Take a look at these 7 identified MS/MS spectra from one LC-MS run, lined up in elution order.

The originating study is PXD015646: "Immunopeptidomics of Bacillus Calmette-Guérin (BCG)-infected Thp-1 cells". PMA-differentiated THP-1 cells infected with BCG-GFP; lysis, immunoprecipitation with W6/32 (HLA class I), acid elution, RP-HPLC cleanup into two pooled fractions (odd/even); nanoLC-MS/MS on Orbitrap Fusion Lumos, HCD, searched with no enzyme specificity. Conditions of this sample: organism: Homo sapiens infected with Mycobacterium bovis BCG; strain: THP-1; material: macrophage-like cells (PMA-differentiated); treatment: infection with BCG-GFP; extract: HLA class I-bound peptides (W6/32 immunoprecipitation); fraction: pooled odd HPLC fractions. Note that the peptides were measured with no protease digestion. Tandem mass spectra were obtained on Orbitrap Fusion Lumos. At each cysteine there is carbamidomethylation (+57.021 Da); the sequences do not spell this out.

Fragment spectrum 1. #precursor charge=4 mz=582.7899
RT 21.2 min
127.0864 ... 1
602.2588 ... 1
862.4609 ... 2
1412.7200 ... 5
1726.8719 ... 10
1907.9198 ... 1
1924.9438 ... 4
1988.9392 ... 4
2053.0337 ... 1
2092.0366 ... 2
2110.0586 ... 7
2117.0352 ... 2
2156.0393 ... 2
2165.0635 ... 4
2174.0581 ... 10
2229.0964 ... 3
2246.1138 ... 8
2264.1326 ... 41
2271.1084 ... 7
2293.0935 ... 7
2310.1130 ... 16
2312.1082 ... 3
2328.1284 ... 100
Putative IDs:
1) GPGKM[Oxidation]DKGEHRQERRDRPY (prob. 90%)
Formula: C95H154N36O31S
Precursor mass error: +0.2 ppm
Bond coverage: 7 of 18
Annotation: a2 (127.0864) | b6 (602.2588) | y6 (862.4609) | y10 (1412.7200) | y13 (1726.8719) | y15-CH4SO (1924.9438) | y15 (1988.9392) | y16-CH4SO (2053.0337) | y17-CH4SO (2110.0586) | y16 (2117.0352) | y17-H2O (2156.0393) | y17 (2174.0581) | y18 (2271.1084) | prec (2328.1284)

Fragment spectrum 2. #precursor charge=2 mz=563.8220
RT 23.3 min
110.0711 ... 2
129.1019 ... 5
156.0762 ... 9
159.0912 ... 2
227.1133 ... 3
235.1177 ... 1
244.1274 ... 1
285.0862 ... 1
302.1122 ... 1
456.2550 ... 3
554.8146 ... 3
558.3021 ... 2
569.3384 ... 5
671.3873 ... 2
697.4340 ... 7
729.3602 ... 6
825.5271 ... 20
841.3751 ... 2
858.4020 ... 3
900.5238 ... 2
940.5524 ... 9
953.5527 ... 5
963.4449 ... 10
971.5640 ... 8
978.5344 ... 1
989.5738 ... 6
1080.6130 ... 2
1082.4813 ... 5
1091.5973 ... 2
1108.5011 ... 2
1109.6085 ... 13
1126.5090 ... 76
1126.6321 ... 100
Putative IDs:
1) WDKKLTKAH (prob. 99%)
Formula: C52H83N15O13
Precursor mass error: -0.0 ppm
Bond coverage: 7 of 8
Annotation: Imm-H (110.0711) | y1 (156.0762) | Imm-W (159.0912) | y2 (227.1133) | b2 (302.1122) | y4 (456.2550) | prec-H2O++ (554.8146) | b4 (558.3021) | y5 (569.3384) | b5 (671.3873) | y6 (697.4340) | y7 (825.5271) | b7 (900.5238) | y8 (940.5524) | b8-H2O (953.5527) | b8 (971.5640) | prec (1126.6321)

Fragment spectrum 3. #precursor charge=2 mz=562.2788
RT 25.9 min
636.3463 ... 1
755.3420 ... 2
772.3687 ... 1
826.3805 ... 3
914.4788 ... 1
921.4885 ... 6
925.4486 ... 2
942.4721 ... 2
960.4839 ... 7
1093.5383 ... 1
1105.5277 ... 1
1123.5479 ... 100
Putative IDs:
1) SDREQRAVY (prob. 90%)
Formula: C46H74N16O17
Precursor mass error: +1.1 ppm
Bond coverage: 4 of 8
Annotation: y5 (636.3463) | b6-NH3 (755.3420) | b6 (772.3687) | b7-NH3 (826.3805) | a8 (914.4788) | y7 (921.4885) | b8-NH3 (925.4486) | b8 (942.4721) | prec (1123.5479)

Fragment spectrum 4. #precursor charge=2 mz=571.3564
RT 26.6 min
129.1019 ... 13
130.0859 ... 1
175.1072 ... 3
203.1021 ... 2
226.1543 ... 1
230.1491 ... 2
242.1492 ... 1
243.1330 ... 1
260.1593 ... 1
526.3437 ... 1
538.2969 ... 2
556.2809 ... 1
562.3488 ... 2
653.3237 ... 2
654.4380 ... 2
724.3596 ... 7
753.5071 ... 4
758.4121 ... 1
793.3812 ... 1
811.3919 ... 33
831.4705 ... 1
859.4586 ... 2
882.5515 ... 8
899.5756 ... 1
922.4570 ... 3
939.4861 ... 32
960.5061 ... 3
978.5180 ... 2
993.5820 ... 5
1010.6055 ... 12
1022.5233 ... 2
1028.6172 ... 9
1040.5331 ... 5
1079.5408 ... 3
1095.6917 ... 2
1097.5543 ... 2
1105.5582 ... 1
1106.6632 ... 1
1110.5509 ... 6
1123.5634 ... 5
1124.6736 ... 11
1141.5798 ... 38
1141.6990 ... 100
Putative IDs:
1) RLQKKVEQL (prob. 90%)
Formula: C50H92N16O14
Precursor mass error: +0.3 ppm
Bond coverage: 5 of 8
Annotation: y2-H2O (242.1492) | y2-NH3 (243.1330) | y2 (260.1593) | b4 (526.3437) | prec-H2O++ (562.3488) | b5 (654.4380) | b6 (753.5071) | b7 (882.5515) | b8-NH3 (993.5820) | b8 (1010.6055) | prec (1141.6990)
Apparently also in the isolation window: TTKSADRVTY/2 at m/z 571.30, with b2 (203.1021) | y4 (538.2969) | y5 (653.3237) | y6 (724.3596) | y7 (811.3919) | b8 (859.4586) | y8 (939.4861) | b9 (960.5061) | y9 (1040.5331)

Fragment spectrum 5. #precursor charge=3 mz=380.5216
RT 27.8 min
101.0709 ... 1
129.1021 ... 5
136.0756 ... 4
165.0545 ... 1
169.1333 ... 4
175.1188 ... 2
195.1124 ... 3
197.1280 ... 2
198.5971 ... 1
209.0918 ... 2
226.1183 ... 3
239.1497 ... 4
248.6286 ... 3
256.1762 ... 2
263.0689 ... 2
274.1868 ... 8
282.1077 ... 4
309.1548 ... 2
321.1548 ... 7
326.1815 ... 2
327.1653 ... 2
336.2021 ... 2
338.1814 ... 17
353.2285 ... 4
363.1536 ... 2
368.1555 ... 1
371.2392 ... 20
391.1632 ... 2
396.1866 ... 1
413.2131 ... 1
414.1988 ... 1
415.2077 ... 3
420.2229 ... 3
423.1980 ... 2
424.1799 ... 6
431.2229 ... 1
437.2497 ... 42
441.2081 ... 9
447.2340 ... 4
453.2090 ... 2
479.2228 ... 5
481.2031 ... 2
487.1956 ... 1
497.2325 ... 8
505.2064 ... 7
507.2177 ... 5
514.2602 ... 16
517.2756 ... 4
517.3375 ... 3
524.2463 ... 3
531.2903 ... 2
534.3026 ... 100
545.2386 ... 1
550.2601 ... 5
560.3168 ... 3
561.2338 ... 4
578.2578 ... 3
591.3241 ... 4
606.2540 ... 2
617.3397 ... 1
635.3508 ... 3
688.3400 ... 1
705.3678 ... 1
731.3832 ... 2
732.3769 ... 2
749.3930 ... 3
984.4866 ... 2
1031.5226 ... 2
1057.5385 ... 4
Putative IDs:
1) M[Oxidation]DKNTPVRY (prob. 99%)
Formula: C48H78N14O16S
Precursor mass error: -1.0 ppm
Bond coverage: 6 of 8
Annotation: Imm-Y (136.0756) | int PV-CO (169.1333) | int PV (197.1280) | int VR (256.1762) | b2 (263.0689) | y2-NH3 (321.1548) | b3-CH4SO (327.1653) | y2 (338.1814) | int PVR (353.2285) | b3 (391.1632) | y3-NH3 (420.2229) | y3 (437.2497) | b4-CH4SO (441.2081) | b4-H2O (487.1956) | b4 (505.2064) | y4-NH3 (517.2756) | y4 (534.3026) | a5 (578.2578) | b5 (606.2540) | y5-H2O (617.3397) | y5 (635.3508) | y6-H2O (731.3832) | y6 (749.3930)

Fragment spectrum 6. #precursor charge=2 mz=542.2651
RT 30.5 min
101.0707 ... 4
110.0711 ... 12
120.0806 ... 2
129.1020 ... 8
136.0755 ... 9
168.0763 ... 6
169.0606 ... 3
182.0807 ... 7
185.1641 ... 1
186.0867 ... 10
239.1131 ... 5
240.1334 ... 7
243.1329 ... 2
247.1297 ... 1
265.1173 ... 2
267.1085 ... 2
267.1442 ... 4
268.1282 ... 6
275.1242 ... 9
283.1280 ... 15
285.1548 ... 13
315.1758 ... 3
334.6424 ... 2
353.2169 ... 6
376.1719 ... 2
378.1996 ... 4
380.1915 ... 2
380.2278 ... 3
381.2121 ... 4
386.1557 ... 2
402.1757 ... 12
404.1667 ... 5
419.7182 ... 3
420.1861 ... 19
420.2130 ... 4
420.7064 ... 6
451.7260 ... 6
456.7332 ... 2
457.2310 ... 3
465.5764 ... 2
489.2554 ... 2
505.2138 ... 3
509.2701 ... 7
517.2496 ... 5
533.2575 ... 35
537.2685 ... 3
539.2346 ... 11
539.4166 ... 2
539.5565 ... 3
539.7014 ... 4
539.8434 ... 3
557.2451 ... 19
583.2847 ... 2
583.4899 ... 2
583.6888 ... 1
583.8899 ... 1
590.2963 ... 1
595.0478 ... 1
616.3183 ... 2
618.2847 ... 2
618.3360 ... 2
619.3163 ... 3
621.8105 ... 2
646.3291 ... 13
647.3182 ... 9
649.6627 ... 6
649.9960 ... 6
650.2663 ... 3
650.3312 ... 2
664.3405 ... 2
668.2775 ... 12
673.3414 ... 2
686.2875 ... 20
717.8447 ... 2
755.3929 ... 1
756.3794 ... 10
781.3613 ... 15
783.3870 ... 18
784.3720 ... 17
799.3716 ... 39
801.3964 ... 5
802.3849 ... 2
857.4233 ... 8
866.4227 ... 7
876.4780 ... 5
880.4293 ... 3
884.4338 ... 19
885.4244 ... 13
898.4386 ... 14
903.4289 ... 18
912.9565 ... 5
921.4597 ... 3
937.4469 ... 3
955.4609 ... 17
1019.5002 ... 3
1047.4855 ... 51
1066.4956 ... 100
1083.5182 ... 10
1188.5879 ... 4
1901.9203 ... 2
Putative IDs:
1) QGVLEHHTY (prob. 99%)
Formula: C48H70N14O15
Precursor mass error: +1.1 ppm
Bond coverage: 8 of 8
Annotation: a1 (101.0707) | Imm-H (110.0711) | Imm-Y (136.0755) | b2-H2O (168.0763) | b2-NH3 (169.0606) | y1 (182.0807) | b2 (186.0867) | int HT (239.1131) | int LE (243.1329) | int HH-CO (247.1297) | y2-H2O (265.1173) | int EH (267.1085) | b3-H2O (267.1442) | b3-NH3 (268.1282) | int HH (275.1242) | y2 (283.1280) | b3 (285.1548) | y5-H2O++ (334.6424) | int HHT (376.1719) | int LEH (380.1915) | b4-H2O (380.2278) | b4-NH3 (381.2121) | int EHH-H2O (386.1557) | y3-H2O (402.1757) | int EHH (404.1667) | y3 (420.1861) | b8++ (451.7260) | int EHHT (505.2138) | b5-H2O (509.2701) | int LEHH (517.2496) | prec-H2O++ (533.2575) | y4-H2O (539.2346) | y4 (557.2451) | b6-H2O (646.3291) | b6-NH3 (647.3182) | b6 (664.3405) | y5-H2O (668.2775) | y5 (686.2875) | y6-H2O (781.3613) | b7-H2O (783.3870) | b7-NH3 (784.3720) | y6 (799.3716) | b7 (801.3964) | y7-H2O (880.4293) | b8-H2O (884.4338) | b8-NH3 (885.4244) | y7 (898.4386) | y8-H2O (937.4469) | y8 (955.4609) | prec (1083.5182)

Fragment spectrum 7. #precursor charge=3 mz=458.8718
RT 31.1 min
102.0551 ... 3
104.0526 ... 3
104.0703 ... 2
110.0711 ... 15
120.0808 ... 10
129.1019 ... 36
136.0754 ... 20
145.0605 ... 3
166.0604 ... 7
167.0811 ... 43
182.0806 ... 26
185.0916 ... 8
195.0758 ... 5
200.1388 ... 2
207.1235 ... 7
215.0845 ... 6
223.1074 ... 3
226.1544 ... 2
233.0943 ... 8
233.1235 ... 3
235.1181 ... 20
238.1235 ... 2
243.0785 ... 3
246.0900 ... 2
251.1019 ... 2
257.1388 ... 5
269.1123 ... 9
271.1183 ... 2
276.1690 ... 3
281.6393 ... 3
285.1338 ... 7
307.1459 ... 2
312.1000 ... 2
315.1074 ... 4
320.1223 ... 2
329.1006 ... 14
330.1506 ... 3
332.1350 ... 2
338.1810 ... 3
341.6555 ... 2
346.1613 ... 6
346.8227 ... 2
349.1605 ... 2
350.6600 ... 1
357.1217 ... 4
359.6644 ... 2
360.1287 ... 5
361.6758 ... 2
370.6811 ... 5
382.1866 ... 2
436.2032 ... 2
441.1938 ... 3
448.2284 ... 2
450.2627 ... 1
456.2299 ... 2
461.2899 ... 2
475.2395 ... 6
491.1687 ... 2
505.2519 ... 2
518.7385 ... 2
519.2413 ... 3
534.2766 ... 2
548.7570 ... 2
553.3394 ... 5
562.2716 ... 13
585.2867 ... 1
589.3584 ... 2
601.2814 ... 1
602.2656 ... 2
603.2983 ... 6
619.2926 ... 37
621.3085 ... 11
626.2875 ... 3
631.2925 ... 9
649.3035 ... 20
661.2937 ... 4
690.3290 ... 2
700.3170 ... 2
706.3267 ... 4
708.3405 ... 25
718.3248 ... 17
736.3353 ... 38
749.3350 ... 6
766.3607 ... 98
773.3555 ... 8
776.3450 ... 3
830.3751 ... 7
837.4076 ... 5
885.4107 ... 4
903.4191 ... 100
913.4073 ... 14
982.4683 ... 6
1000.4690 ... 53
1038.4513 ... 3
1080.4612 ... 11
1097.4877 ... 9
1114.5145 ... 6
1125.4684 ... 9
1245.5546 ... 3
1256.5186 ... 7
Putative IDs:
1) EMNPHFGSHRY (prob. 99%)
Formula: C60H83N19O17S
Precursor mass error: +0.0 ppm
Bond coverage: 10 of 10
Annotation: a1 (102.0551) | Imm-M (104.0526) | Imm-H (110.0711) | Imm-F (120.0808) | Imm-Y (136.0754) | int GS (145.0605) | y1 (182.0806) | int PH-CO (207.1235) | a2 (233.0943) | int PH (235.1181) | y3++ (238.1235) | b2-H2O (243.0785) | int MN (246.0900) | int HF-CO (257.1388) | y4++ (281.6393) | int HF (285.1338) | y2 (338.1810) | int NPH (349.1605) | b3-H2O (357.1217) | int PHF (382.1866) | y3 (475.2395) | y9-H2O++ (548.7570) | y4 (562.2716) | y5-H2O (601.2814) | y5-NH3 (602.2656) | y5 (619.2926) | y6-NH3 (749.3350) | y6 (766.3607) | y7-H2O (885.4107) | y7 (903.4191) | y8-H2O (982.4683) | y8 (1000.4690) | y9-NH3 (1097.4877) | y9 (1114.5145) | y10 (1245.5546)